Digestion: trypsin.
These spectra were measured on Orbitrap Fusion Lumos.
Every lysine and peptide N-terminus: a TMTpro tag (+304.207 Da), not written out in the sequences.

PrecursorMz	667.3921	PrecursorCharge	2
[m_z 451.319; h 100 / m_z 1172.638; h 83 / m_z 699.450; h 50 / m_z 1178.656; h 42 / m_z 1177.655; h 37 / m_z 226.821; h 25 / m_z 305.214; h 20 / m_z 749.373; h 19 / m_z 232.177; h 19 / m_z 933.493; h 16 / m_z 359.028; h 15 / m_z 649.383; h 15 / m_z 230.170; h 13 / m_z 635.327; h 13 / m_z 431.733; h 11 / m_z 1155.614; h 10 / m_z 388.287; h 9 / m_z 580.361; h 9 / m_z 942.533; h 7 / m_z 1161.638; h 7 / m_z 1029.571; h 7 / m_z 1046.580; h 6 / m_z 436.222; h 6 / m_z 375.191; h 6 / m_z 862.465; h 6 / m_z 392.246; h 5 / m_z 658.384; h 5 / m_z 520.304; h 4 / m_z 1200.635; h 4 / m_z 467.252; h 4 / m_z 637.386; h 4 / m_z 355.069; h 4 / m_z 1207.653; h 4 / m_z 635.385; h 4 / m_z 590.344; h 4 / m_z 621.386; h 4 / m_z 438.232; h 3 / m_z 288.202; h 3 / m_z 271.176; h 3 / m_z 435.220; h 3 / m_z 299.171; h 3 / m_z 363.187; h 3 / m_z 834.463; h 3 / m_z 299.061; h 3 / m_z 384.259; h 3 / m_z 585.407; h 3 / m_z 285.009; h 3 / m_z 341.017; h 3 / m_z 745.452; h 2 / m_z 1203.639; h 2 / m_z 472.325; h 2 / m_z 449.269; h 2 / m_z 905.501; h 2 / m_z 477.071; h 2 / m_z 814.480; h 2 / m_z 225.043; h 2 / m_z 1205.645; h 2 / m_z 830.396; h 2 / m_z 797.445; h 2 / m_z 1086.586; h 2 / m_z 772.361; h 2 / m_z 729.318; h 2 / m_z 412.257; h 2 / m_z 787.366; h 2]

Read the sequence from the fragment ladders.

The precursor ion (m/z 667.3921, charge 2+) has a neutral mass of 1332.770 Da.

We read the y series from the C-terminus, starting from water plus a proton (19.018):
y2 288.202: +269.184 = maybe L/I + R; order not shown
y4 472.325: +184.123 = maybe A + L/I; order not shown
y5 585.407: +113.082 = L/I
y6 699.450: +114.043 = N
y7 814.480: +115.030 = D
y ion 942.533: +128.053 = maybe Q, or A + G; order not shown
Gap from the last y ion to MH+: 391.24 = S with the terminal +304.21

b fragments, read from the N-terminus, starting with one proton (1.007):
b1 392.246: +391.239 = S with the terminal +304.21
b2 449.269: +57.023 = G
b3 520.304: +71.035 = A
b4 635.327: +115.023 = D
b5 749.373: +114.046 = N
b6 862.465: +113.092 = L/I
b7 933.493: +71.028 = A
b8 1046.580: +113.087 = L/I
Between the last b ion and the whole peptide (MH+ - H2O): 269.19 = maybe L/I + R; order not shown

Partial sequence: SGADNLAL(269.184 Da). L is written for L/I.

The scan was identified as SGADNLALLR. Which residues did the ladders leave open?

269.184 = LR (calculated 269.185)
Peptide mass: 1332.769 Da (calculated).

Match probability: 99%
Peak labels: y2-17 at 271.176 | y2 at 288.202 | int NLA at 299.171 | whole tag at 305.214 | y3-17 at 384.259 | b1 at 392.246 | int NLAL at 412.257 | b2 at 449.269 | y4 at 472.325 | b3 at 520.304 | y5 at 585.407 | b4 at 635.327 | parent-18^2+ at 658.384 | y6 at 699.450 | b5 at 749.373 | y7-17 at 797.445 | y7 at 814.480 | a6 at 834.463 | b6 at 862.465 | a7 at 905.501 | b7 at 933.493 | y9 at 942.533 | b8 at 1046.580